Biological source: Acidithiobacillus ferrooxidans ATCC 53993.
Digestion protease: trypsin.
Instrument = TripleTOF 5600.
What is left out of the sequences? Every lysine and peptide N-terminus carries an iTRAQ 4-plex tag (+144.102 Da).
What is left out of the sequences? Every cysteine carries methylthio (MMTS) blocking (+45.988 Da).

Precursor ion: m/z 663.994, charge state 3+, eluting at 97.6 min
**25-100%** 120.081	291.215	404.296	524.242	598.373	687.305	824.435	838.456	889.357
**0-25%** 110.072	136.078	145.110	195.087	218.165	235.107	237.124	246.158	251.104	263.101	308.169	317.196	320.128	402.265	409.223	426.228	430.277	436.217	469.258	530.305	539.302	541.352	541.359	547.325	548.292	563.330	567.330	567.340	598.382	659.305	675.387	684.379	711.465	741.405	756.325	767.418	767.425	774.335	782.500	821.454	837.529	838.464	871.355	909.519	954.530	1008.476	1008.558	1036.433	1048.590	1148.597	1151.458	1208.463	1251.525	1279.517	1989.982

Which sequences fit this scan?
1. TYDYSDFDGAIGHLK (confidence 0.99)

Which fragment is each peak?
b3: 524.242
b6: 889.357
y2: 404.296
y1: 291.215
F immonium: 120.081
b4: 687.305
b9: 1208.463
H immonium: 110.072
Y immonium: 136.078
b5: 774.335
y5: 711.465
b1: 246.158
b5-H2O: 756.325
a1: 218.165
b8: 1151.458
b10: 1279.517
y3: 541.359
int DF: 263.101
b6-H2O: 871.355
int GH: 195.087
y8: 954.530
b2: 409.223
tag ion: 145.110
p: 1989.982
y4: 598.382
int IGH: 308.169
b7: 1036.433
int DF-CO: 235.107
y8-NH3^2: 469.258
a10: 1251.525
y6: 782.500

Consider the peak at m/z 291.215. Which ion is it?
m/z 291.215 is assigned as y1, that is, the last residue (K), charge 1+.

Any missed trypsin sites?
Missed cleavages: none.